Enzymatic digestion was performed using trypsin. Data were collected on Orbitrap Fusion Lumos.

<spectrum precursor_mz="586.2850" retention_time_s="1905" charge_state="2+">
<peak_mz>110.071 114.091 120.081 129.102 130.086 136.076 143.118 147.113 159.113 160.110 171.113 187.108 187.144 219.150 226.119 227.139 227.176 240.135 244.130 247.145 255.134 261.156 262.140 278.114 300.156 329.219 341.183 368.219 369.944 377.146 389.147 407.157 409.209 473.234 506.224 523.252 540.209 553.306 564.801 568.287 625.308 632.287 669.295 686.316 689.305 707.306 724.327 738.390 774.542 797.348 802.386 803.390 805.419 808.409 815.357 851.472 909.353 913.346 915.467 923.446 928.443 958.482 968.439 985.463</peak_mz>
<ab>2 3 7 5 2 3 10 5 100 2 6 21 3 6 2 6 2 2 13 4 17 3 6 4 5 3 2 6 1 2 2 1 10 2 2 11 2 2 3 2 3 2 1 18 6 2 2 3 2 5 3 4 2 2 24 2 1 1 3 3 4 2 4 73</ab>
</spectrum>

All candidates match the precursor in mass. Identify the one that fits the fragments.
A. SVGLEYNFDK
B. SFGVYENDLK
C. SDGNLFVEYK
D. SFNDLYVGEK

SVGLEYNFDK, listed as A. Looking at matched b and y ions, we get 10 for A, 2 for B, 1 for C and 1 for D.

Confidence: 0.99
Fragment matches:
| m/z | ion |
|---|---|
| 120.08 | imm F |
| 129.10 | y1-H2O |
| 130.09 | y1-NH3 |
| 136.08 | imm Y |
| 143.12 | internal GL-CO |
| 147.11 | y1 |
| 159.11 | a2 |
| 171.11 | internal GL |
| 187.11 | b2 |
| 226.12 | b3-H2O |
| 244.13 | b3 |
| 262.14 | y2 |
| 278.11 | internal YN |
| 300.16 | internal GLE |
| 377.15 | internal NFD |
| 389.15 | internal EYN-H2O |
| 407.16 | internal EYN |
| 409.21 | y3 |
| 506.22 | y4-NH3 |
| 523.25 | y4 |
| 540.21 | internal YNFD |
| 669.30 | y5-NH3 |
| 686.32 | y5 |
| 797.35 | y6-H2O |
| 815.36 | y6 |
| 928.44 | y7 |
| 968.44 | y8-NH3 |
| 985.46 | y8 |